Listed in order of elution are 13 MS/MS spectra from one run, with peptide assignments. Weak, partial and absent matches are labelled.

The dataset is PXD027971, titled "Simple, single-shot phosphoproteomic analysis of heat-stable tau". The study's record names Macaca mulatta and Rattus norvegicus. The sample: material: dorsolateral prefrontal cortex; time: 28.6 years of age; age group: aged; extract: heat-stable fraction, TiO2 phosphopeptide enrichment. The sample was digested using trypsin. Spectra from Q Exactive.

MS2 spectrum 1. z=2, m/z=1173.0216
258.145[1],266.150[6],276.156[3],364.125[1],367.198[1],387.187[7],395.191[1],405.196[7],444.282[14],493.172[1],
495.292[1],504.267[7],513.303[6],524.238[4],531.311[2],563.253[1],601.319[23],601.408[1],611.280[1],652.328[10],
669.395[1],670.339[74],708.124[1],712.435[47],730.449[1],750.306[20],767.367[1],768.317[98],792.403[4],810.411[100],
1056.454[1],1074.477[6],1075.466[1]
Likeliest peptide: none found
Measured neutral mass: 2344.029 Da

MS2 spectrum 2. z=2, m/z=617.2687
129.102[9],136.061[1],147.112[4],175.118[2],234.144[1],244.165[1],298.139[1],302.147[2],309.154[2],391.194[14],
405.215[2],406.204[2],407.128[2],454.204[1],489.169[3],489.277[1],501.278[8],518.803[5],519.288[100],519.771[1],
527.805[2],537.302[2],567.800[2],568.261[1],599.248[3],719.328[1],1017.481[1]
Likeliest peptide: not identified
Measured neutral mass: 1232.523 Da

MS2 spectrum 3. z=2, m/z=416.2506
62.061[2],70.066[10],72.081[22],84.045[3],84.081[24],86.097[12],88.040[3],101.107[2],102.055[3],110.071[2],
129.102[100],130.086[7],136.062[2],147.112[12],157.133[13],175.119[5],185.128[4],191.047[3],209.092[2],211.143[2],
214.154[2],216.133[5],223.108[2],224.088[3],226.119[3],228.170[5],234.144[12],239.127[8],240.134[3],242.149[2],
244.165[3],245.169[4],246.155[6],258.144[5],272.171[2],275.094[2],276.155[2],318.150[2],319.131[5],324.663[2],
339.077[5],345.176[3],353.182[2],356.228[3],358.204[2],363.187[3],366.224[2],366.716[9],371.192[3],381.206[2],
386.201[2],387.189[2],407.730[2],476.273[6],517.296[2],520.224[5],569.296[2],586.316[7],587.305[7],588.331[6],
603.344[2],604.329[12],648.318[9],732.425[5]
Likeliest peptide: VKQIESK
Confidence: good, 90%
Other contenders: none
Share of listed intensity explained: 66%; Measured neutral mass: 830.487 Da
Ions assigned:
mz,ion
72.081,immonium V
84.045,immonium E-H2O
84.081,immonium K-NH3
86.097,immonium L/I
101.107,immonium K
102.055,immonium E
129.102,y1-H2O
130.086,y1-NH3
147.112,y1
211.143,b2-NH3
216.133,y2-H2O
228.170,b2
234.144,y2
345.176,y3-H2O
353.182,int QIE-H2O
356.228,b3
358.204,y6-NH3++
363.187,y3
366.716,y6++
371.192,int QIE
476.273,y4
586.316,y5-H2O
587.305,y5-NH3
604.329,y5
732.425,y6

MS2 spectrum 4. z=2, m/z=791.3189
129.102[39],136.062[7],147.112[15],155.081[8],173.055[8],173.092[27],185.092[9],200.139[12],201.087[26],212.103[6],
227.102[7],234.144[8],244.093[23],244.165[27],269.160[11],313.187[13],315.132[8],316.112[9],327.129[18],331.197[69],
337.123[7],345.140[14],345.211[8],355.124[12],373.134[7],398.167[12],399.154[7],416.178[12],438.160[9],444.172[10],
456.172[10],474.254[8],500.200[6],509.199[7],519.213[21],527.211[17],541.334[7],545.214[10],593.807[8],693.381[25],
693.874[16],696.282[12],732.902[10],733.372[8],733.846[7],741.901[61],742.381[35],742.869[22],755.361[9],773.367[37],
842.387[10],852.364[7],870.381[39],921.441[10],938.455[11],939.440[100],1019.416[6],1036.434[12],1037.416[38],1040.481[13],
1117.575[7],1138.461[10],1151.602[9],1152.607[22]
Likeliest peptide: unknown
Measured neutral mass: 1580.623 Da

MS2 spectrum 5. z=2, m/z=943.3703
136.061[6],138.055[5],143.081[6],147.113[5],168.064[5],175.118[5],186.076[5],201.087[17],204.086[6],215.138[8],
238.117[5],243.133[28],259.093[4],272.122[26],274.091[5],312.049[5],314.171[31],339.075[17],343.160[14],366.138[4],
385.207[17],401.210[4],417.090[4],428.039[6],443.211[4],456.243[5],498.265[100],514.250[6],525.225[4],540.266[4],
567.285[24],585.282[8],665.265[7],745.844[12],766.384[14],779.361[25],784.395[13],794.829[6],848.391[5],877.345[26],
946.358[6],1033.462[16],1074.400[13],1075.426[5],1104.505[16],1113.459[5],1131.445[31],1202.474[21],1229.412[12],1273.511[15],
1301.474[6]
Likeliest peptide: unassigned
Measured neutral mass: 1884.726 Da

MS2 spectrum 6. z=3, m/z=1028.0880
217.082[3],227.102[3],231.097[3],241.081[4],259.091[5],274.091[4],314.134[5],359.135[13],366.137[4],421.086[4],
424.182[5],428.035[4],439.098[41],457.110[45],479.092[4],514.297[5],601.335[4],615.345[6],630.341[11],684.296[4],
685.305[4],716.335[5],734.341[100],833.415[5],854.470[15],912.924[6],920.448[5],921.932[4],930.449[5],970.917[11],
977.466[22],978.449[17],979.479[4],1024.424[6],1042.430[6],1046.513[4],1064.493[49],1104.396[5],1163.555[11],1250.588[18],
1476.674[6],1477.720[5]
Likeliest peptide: EDKS[Phospho]PSEESAPTTS[Phospho]PESVSGSVPSSGSSGR
Confidence: tentative, 55%
Other contenders: EDKSPSEES[Phospho]APTTS[Phospho]PESVSGSVPSSGSSGR [speculative, 5%]; EDKSPS[Phospho]EESAPTTS[Phospho]PESVSGSVPSSGSSGR [speculative, 5%]; EDKS[Phospho]PSEESAPT[Phospho]TSPESVSGSVPSSGSSGR [speculative, 5%]
Too few site-determining ions to place the modification firmly.
Measured neutral mass: 3081.242 Da
Ions assigned (first sequence):
mz,ion
217.082,a2
227.102,int PE
231.097,int EE-CO
241.081,int EE-H2O
259.091,int EE
314.134,int PSE
716.335,y8-H2O
734.341,y8
833.415,y9
920.448,y10
977.466,y11
1042.430,b10-H3PO4
1064.493,y12
1163.555,y13
1250.588,y14
1476.674,y16

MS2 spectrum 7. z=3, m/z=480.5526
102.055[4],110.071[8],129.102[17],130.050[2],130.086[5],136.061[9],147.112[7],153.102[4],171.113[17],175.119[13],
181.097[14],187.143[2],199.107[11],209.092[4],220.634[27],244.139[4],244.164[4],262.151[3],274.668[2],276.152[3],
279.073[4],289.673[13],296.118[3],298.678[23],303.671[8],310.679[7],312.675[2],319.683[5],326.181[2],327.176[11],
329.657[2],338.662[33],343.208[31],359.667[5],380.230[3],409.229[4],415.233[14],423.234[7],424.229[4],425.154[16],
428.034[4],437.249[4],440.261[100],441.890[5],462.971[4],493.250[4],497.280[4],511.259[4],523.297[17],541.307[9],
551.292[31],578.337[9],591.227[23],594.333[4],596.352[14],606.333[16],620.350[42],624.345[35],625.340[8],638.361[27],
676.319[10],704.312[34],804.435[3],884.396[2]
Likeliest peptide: SRT[Phospho]PSLPT[Phospho]PPAR
Confidence: fair, 80%
Other contenders: S[Phospho]RTPSLPT[Phospho]PPAR [speculative, 10%]
Too few site-determining ions to place the modification firmly.
Measured neutral mass: 1438.636 Da
Ions assigned (first sequence):
mz,ion
175.119,y1
220.634,y4++
244.139,b2
262.151,y5-H3PO4++
279.073,int T[Phospho]P
296.118,b5-H2O++
310.679,y6-H3PO4++
312.675,b6-H3PO4++
326.181,y3-NH3
327.176,b3-H3PO4
343.208,y3
359.667,y6++
423.234,y4-NH3
424.229,b4-H3PO4
425.154,b3
440.261,y4
511.259,b5-H3PO4
523.297,y5-H3PO4
591.227,b5-H2O
620.350,y6-H3PO4
624.345,b6-H3PO4
704.312,b6-H2O

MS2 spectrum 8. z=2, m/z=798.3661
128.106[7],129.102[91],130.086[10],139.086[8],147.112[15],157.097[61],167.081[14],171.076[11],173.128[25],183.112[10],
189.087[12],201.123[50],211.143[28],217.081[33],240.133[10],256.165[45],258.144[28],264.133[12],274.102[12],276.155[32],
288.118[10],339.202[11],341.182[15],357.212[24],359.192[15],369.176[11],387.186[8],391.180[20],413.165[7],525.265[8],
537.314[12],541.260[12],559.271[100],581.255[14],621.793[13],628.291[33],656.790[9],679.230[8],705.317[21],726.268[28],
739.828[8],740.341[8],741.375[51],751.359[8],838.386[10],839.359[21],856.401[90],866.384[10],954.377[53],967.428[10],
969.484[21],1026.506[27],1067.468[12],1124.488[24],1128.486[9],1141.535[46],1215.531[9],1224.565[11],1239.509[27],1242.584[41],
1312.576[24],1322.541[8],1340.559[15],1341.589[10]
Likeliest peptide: no peptide assigned
Measured neutral mass: 1594.718 Da

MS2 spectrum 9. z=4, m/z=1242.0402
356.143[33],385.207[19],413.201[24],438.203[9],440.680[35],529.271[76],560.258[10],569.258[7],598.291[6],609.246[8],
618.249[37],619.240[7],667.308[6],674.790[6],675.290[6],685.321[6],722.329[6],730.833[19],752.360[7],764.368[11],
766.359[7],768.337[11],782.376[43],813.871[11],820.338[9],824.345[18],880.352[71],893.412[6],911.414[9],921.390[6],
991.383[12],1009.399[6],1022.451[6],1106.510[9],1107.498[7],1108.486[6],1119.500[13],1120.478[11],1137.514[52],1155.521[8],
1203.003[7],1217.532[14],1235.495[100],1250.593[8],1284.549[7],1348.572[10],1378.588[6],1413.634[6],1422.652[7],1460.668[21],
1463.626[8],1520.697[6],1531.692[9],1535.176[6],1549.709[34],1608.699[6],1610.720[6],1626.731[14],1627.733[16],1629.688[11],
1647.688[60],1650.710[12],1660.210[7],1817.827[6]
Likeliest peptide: unidentified
Measured neutral mass: 4964.132 Da

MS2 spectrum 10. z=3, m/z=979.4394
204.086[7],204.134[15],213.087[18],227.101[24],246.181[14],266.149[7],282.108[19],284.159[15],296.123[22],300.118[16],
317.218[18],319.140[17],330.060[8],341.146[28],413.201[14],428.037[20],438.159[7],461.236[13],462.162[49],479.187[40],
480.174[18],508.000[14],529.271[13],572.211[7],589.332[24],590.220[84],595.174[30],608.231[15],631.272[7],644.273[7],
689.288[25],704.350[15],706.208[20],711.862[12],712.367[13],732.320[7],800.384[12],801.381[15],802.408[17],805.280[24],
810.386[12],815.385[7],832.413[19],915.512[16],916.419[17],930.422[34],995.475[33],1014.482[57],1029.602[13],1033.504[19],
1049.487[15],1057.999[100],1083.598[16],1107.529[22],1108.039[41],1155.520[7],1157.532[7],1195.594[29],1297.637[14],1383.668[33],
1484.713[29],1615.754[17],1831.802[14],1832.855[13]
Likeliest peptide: QSS[Phospho]PDQVSPVSEMTSTSLYQDKQEGK
Confidence: fair, 65%
Other contenders: QS[Phospho]SPDQVSPVSEMTSTSLYQDKQEGK [speculative, 20%]
Too few site-determining ions to place the modification firmly.
Measured neutral mass: 2935.296 Da
Ions assigned (first sequence):
mz,ion
204.134,y2
266.149,int VSP-H2O
284.159,int VSP
341.146,int PDQ
413.201,int PVSE
461.236,y4
589.332,y5
595.174,b5
704.350,y6
706.208,b6-NH3
805.280,b7-NH3
815.385,y7-NH3
832.413,y7
916.419,y16++
995.475,y8
1014.482,y18++
1049.487,y19-NH3++
1057.999,y19++
1107.529,y20++
1108.039,y20++ M+1
1195.594,y10
1383.668,y12
1484.713,y13
1615.754,y14

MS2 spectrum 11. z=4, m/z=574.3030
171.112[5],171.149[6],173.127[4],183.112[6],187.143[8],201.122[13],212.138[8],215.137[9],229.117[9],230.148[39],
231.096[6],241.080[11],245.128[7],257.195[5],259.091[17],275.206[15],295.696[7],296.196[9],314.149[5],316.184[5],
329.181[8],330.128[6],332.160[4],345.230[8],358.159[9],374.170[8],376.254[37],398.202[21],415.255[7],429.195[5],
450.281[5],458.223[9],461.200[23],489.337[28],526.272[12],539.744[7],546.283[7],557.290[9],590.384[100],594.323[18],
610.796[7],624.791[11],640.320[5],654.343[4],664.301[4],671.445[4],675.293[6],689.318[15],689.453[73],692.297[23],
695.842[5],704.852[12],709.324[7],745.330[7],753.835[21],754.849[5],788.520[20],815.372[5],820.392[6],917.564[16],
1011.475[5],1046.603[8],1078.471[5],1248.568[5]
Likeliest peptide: no confident match
Measured neutral mass: 2293.183 Da

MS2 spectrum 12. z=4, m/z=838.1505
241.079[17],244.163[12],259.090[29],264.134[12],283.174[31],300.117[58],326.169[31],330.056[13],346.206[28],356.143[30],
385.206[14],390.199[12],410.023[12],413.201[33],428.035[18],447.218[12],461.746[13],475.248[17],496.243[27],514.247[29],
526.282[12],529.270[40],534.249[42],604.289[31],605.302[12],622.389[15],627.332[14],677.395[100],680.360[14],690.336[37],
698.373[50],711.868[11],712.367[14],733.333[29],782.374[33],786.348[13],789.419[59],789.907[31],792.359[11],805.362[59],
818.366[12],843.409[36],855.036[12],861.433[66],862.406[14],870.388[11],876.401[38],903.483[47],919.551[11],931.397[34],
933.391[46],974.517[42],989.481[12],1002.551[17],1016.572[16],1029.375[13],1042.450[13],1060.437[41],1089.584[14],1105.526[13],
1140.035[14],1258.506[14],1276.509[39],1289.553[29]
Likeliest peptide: TPDSLIAYIPGKPSPIPEVSEES[Phospho]EEEEQAK
Confidence: good, 90%
Other contenders: none
Share of listed intensity explained: 41%; Measured neutral mass: 3348.573 Da
Ions assigned:
mz,ion
283.174,int PGK
300.117,int PDS
326.169,int PEV
346.206,y3
413.201,int PDSL
475.248,y4
496.243,b5-H2O
514.247,b5
526.282,int PDSLI
604.289,y5
627.332,b6
680.360,b7-H2O
698.373,b7
712.367,b14-NH3++
733.333,y6
843.409,b8-H2O
861.433,b8
931.397,y8-H3PO4
974.517,b9
1029.375,y8
1060.437,y9-H3PO4
1276.509,y11-H3PO4

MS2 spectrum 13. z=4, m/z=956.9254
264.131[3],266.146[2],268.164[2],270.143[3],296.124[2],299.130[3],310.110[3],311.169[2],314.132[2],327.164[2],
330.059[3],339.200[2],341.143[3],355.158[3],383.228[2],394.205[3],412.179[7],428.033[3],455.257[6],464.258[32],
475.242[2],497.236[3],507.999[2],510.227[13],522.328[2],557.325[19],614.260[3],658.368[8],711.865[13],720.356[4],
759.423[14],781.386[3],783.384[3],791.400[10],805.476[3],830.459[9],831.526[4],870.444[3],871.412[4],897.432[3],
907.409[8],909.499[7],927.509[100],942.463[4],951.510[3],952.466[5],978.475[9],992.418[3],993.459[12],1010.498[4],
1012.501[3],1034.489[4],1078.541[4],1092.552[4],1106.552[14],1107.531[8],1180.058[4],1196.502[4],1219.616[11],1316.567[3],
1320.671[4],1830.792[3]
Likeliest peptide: none found
Measured neutral mass: 3823.672 Da